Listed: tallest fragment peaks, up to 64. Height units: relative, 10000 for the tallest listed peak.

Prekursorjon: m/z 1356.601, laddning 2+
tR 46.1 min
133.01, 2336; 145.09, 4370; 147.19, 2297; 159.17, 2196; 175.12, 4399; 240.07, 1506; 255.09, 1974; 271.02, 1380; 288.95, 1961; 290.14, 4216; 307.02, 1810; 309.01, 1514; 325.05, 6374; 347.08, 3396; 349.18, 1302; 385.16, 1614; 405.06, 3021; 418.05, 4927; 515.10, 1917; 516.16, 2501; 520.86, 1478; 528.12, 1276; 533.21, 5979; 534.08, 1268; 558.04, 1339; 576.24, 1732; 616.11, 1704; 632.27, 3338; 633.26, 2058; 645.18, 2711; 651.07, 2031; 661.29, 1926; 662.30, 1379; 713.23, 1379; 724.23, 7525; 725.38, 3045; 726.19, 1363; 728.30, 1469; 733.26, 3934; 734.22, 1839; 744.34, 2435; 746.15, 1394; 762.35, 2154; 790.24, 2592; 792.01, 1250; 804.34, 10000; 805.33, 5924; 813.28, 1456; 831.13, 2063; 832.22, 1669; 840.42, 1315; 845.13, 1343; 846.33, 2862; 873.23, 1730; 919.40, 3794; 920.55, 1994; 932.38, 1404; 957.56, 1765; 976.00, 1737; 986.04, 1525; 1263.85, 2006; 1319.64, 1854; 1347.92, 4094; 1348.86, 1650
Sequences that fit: {"SVC[Carbamidomethyl]EQGTSTAEQN[Deamidated]SGKQDATVQTER": 0.65, "SVC[Carbamidomethyl]EQGTSTAEQ[Deamidated]NSGKQDATVQTER": 0.20}
Too few site-determining ions to place the modification firmly.
Measured neutral mass: 2711.187 Da
Peaks accounted for, assuming the first:
159.17: a(2)
175.12: y(1)
347.08: b(3)
405.06: y(3)
516.16: y(4)-NH3
533.21: y(4)
534.08: y(4) iso1
576.24: a(5)
632.27: y(5)
661.29: b(6)
733.26: y(6)
744.34: b(7)-H2O
762.35: b(7)
804.34: y(7)
805.33: y(7) iso1
846.33: y(15)++
919.40: y(8)
920.55: y(8) iso1
932.38: b(9)-H2O or y(17)++
976.00: y(18)++
1319.64: y(12)
1347.92: p-H2O++

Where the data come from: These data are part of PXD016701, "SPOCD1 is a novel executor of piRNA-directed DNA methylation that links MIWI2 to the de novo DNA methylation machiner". Taxonomy: Mus musculus. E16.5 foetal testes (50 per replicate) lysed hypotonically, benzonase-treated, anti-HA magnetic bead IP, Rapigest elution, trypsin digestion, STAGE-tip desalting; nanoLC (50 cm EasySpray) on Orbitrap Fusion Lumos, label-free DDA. Experimental condition: material: foetal testis; time: embryonic day 16.5; genotype: Spocd1 HA-tagged (Spocd1HA/+); treatment: benzonase; extract: anti-HA immunoprecipitation. Enzymatic digestion was performed using trypsin. Acquired on Orbitrap Fusion Lumos with HCD. Low-resolution MS/MS; allow 0.5 m/z on fragment masses.